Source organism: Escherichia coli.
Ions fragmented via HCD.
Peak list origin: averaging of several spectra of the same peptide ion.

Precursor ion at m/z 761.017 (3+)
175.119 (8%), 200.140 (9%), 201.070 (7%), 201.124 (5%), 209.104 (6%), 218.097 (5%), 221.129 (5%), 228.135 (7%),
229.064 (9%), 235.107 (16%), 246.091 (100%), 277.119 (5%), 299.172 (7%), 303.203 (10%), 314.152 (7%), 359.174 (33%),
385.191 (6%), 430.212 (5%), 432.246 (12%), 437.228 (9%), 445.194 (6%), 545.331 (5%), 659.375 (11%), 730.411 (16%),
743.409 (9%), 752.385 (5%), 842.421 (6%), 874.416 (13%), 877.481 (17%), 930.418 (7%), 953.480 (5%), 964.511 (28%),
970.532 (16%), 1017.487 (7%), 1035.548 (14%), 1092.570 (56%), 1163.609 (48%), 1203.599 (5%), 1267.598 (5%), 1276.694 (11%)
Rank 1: AGFEEPMLQNFGSSHDIM[Oxidation]VR
Reliability: 50%
Next best: AGFEEPM[Oxidation]LQNFGSSHDIMVR (prob. 5%)
Identified fragments (first sequence): 874.416 y15++; 437.228 y7++; 175.119 y1+; 930.418 y16-NH3++; 1017.487 y9+; 385.191 y6-NH3++; 842.421 y15-CH4SO++; 953.480 y9-CH4SO+